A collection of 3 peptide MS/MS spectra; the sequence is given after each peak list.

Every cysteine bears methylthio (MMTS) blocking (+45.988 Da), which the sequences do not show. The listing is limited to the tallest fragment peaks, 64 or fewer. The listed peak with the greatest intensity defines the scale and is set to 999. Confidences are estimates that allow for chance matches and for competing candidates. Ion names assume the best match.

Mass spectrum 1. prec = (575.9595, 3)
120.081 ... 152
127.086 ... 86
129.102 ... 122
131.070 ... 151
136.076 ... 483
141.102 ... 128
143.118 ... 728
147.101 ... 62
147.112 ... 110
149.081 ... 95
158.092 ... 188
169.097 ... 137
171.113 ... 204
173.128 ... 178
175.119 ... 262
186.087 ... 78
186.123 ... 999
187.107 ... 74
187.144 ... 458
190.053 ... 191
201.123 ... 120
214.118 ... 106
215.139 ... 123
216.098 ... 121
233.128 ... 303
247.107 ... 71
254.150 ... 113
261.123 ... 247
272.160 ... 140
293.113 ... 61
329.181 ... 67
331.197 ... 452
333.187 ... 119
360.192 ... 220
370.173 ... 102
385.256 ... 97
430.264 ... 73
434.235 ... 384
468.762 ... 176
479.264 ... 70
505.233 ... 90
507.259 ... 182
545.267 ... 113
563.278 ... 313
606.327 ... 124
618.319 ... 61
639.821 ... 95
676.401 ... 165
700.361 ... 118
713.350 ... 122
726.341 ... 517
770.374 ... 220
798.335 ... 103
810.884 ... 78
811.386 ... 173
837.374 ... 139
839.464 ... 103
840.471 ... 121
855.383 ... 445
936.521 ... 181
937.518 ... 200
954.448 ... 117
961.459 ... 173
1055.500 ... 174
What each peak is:
m/z 175.119: y_1
m/z 333.187: y_3
m/z 434.235: y_4
m/z 563.278: y_5
m/z 726.341: y_6
m/z 855.383: y_7
m/z 954.448: y_8
m/z 1055.500: y_9
m/z 171.113: b_2
m/z 272.160: b_3
m/z 158.092: y_1-NH3
m/z 545.267: y_5-H2O
m/z 837.374: y_7-H2O
m/z 254.150: b_3-H2O
m/z 143.118: a_2
m/z 329.181: int(TIN)
m/z 136.076: Y immonium
Best candidate: GITINTATVEYETSAR
ID confidence: 0.99
Matched intensity: 37%

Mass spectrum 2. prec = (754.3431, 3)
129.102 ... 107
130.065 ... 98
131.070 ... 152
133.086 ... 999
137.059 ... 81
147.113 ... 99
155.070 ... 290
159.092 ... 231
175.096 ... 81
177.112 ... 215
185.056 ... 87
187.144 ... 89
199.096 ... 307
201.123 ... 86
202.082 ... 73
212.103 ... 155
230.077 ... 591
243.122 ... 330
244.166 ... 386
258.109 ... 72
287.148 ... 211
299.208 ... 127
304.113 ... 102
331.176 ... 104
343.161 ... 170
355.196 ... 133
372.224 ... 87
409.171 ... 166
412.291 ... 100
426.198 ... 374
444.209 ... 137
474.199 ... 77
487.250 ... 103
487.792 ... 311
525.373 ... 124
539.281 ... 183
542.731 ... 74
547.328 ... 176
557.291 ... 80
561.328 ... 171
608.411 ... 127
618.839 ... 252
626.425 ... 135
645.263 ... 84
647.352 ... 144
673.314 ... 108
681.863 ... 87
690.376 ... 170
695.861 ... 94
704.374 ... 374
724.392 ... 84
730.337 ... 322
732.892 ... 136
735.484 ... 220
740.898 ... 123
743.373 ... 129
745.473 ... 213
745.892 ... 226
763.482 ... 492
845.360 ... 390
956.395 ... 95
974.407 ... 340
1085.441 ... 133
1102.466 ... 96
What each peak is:
m/z 147.113: y_1
m/z 244.166: y_2
m/z 372.224: y_3
m/z 487.250: y_4
m/z 673.314: y_6
m/z 730.337: y_7
m/z 845.360: y_8
m/z 974.407: y_9
m/z 1102.466: y_10
m/z 230.077: b_2
m/z 343.161: b_3
m/z 444.209: b_4
m/z 557.291: b_5
m/z 743.373: b_6
m/z 129.102: y_1-H2O
m/z 355.196: y_3-NH3
m/z 956.395: y_9-H2O
m/z 1085.441: y_10-NH3
m/z 542.731: y_10-H2O^2
m/z 426.198: b_4-H2O
m/z 539.281: b_5-H2O
m/z 202.082: a_2
m/z 304.113: int(TSD)
m/z 159.092: W immonium
Best candidate: DNLTLWTSDLQEDGGEDQPK
ID confidence: 0.99
Matched intensity: 37%

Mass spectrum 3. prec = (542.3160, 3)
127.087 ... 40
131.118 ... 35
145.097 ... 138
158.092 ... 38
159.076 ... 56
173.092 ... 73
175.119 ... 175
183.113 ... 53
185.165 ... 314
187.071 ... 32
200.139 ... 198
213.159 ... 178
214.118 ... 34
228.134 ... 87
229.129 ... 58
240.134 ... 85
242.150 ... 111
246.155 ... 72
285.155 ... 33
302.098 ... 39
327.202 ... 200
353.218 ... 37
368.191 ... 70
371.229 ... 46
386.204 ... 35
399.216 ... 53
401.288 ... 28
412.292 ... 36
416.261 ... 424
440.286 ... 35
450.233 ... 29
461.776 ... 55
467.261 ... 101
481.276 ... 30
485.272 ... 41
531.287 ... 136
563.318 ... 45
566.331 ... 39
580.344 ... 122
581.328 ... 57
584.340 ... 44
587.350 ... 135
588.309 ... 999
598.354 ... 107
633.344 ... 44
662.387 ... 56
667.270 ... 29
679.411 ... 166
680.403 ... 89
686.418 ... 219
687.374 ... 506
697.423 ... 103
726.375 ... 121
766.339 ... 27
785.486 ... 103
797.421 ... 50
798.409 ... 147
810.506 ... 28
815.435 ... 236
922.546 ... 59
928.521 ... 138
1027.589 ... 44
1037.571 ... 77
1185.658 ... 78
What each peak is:
m/z 175.119: y_1
m/z 246.155: y_2
m/z 416.261: y_4
m/z 531.287: y_5
m/z 588.309: y_6
m/z 687.374: y_7
m/z 815.435: y_8
m/z 928.521: y_9
m/z 1027.589: y_10
m/z 1185.658: y_12
m/z 213.159: b_2
m/z 327.202: b_3
m/z 440.286: b_4
m/z 598.354: b_6
m/z 697.423: b_7
m/z 810.506: b_8
m/z 158.092: y_1-NH3
m/z 229.129: y_2-NH3
m/z 797.421: y_8-H2O
m/z 798.409: y_8-NH3
m/z 399.216: y_8-H2O^2
m/z 580.344: b_6-H2O
m/z 581.328: b_6-NH3
m/z 679.411: b_7-H2O
m/z 680.403: b_7-NH3
m/z 185.165: a_2
m/z 412.292: a_4
m/z 159.076: int(GT)
m/z 200.139: int(NI-CO)
m/z 214.118: int(VN)
m/z 228.134: int(NI)
m/z 242.150: int(LQ)
m/z 285.155: int(NIG)
m/z 371.229: int(IGTV)
m/z 386.204: int(NIGT)
Best candidate: IVNIGTVLQVGDGIAR
ID confidence: 0.99
Matched intensity: 73%
Probable second peptide in the scan: ATGEDLDHVVGELLR, charge 3, m/z 541.95; its peaks: b_2 173.092, y_3 401.288, y_5 587.350, y_6 686.418, y_7 785.486, y_8 922.546, y_9 1037.571

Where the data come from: The sample was obtained from Marchantia polymorpha. Enzyme used for proteolysis: trypsin. Setup: Orbitrap Exploris 480, HCD.